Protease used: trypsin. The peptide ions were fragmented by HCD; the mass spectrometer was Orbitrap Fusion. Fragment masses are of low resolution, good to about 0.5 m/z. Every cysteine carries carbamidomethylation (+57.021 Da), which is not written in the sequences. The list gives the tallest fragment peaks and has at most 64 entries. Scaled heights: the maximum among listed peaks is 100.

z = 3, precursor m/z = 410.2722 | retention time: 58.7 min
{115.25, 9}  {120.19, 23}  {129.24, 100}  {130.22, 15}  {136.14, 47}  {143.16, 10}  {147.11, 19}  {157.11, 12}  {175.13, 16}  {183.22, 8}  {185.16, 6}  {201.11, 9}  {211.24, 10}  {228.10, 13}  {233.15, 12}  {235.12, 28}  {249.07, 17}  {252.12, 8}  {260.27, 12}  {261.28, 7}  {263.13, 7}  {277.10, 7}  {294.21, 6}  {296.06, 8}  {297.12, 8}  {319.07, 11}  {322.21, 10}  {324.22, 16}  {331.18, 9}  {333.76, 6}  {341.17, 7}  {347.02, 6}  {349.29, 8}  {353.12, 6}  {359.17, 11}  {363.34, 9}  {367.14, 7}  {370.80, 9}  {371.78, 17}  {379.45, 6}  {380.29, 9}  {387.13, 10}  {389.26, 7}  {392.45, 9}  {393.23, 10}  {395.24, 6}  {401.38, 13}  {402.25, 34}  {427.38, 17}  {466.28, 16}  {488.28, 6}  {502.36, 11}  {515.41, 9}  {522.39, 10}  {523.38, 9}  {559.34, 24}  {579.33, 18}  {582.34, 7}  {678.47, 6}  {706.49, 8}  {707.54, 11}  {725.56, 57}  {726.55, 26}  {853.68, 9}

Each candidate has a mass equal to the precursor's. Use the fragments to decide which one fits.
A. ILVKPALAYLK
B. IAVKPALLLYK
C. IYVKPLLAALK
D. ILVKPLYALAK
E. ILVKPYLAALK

Best fit: C
The b and y ion matches total 5 for A, 4 for B, 11 for C, 5 for D and 8 for E.

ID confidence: 0.99
Interpreted peaks: 129.24: y1-18 | 136.14: immonium Y | 147.11: y1 | 260.27: y2 | 277.10: b2 | 331.18: y3 | 363.34: y7(2+) | 402.25: y4 | 427.38: y8(2+) | 515.41: y5 | 725.56: y7 | 726.55: y7 iso1 | 853.68: y8